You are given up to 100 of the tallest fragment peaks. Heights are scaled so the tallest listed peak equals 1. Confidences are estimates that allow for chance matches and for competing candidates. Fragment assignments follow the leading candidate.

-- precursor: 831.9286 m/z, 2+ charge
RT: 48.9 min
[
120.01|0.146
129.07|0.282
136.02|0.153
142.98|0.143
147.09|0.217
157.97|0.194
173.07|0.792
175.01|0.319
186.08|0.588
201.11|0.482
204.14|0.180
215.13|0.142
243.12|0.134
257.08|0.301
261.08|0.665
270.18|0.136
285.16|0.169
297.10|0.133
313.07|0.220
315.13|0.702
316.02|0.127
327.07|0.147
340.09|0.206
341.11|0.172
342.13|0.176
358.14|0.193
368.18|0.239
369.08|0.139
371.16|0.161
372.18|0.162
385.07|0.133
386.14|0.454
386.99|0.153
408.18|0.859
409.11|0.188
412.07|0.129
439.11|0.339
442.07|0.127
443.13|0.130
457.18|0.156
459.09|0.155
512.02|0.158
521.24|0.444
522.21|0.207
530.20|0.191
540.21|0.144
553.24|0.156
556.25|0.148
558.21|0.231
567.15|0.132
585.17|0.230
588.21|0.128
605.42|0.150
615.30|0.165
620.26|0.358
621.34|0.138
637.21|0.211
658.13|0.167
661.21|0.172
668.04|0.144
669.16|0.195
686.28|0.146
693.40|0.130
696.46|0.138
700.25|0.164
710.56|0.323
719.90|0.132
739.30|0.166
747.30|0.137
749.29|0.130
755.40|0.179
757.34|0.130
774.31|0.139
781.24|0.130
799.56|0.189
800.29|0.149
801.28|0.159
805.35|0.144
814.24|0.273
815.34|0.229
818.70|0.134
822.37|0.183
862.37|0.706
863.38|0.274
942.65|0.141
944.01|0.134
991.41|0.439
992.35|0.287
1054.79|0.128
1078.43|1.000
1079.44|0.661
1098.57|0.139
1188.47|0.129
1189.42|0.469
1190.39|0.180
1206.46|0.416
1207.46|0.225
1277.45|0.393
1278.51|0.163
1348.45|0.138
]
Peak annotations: y1 = 147.09; y2 = 204.14; y3 = 261.08; y4 = 408.18; y5 = 521.24; y6 = 620.26; y8 = 805.35; y9 = 862.37; y10 = 991.41; y11 = 1078.43; y12 = 1206.46; y13 = 1277.45; b2 = 201.11; b3 = 315.13; b4 = 386.14; b5 = 457.18; b6 = 585.17; b8 = 801.28; y1-H2O = 129.07; y2-H2O = 186.08; y12-H2O = 1188.47; b3-H2O = 297.10; b4-H2O = 368.18; b5-H2O = 439.11; b6-H2O = 567.15; a2 = 173.07; a4 = 358.14; imm F = 120.01; b4 iso1 = 386.99; y4 iso1 = 409.11; y5 iso1 = 522.21; y6 iso1 = 621.34; y9 iso1 = 863.38; y10 iso1 = 992.35; y11 iso1 = 1079.44; y12 iso1 = 1207.46; y13 iso1 = 1278.51
Interpretation: TVNAAQSEGGQVIFGGK - 0.99
Modified residues: none; Elemental formula: C71H115N21O25; Calculated monoisotopic mass: 1661.8373 Da; Precursor mass error: +3.2 ppm; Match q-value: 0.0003; From protein: aldehyde dehydrogenase (NAD(+)) (A0A913X1H5); Residues: 384-400; Order not shown by the fragments: T1-V2, G10-Q11

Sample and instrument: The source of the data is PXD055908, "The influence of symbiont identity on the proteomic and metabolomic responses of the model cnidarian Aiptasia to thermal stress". Source organism: Exaiptasia diaphana. The sample: material: host tissue fraction (symbionts removed). Proteins were cut into peptides with trypsin. Note that the data were acquired on Orbitrap Fusion Lumos with HCD fragmentation. The fragment scans are low resolution (about ±0.5 m/z).